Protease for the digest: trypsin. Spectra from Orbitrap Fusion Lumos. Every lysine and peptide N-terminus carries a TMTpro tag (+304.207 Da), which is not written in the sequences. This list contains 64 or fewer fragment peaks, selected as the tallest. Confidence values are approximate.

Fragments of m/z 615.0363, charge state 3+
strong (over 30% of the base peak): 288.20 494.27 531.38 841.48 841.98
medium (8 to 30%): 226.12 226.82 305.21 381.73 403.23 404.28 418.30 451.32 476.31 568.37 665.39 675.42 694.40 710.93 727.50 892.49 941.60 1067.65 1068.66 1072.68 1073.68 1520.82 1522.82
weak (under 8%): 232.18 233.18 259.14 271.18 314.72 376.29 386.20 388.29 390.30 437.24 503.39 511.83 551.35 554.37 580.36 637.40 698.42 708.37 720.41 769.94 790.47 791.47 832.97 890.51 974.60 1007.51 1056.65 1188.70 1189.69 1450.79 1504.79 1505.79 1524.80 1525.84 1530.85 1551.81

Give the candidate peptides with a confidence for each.
VKDAIVDAFTR
Estimated probability: 99%
Alternative assignments: n/a

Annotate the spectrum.
259.14 -> y2-NH3; 305.21 -> tag ion; 376.29 -> a1; 404.28 -> b1; 476.31 -> b3++; 494.27 -> y4; 511.83 -> b4++; 568.37 -> b5++; 675.42 -> b7++; 708.37 -> y6; 710.93 -> b8++; 720.41 -> y10++; 892.49 -> y8; 1007.51 -> y9

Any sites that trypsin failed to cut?
1 found, after K2.